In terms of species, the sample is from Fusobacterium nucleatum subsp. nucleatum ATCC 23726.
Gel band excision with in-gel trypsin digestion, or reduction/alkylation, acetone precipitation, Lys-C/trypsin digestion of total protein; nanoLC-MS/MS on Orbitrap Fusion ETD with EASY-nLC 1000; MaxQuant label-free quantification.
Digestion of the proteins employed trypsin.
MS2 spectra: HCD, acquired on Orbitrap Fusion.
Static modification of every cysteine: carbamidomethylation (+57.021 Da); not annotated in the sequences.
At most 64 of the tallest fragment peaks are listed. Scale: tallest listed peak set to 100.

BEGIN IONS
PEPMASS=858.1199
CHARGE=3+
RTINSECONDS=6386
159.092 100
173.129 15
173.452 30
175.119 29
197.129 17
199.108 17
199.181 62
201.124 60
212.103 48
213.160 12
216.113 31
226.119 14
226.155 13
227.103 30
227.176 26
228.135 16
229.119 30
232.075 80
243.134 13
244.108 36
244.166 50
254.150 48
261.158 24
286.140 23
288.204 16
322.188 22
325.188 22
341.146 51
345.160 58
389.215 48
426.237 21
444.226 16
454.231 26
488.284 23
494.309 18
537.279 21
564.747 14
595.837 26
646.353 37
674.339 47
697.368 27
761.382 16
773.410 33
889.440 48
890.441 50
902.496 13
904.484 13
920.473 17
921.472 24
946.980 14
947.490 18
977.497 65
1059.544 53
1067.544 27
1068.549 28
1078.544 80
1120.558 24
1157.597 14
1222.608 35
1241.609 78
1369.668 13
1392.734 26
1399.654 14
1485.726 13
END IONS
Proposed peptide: ILPENIIEVMDN(+0.98)GRGIPTDIHPK [favoured]
What each peak is: a2 at 199.181 | y2-H2O at 226.155 | b2 at 227.176 | y2 at 244.166 | y4 at 494.309 | y11^2 at 595.837 | y16^2 at 890.441 | y17^2 at 946.980 | y17^2 iso1 at 947.490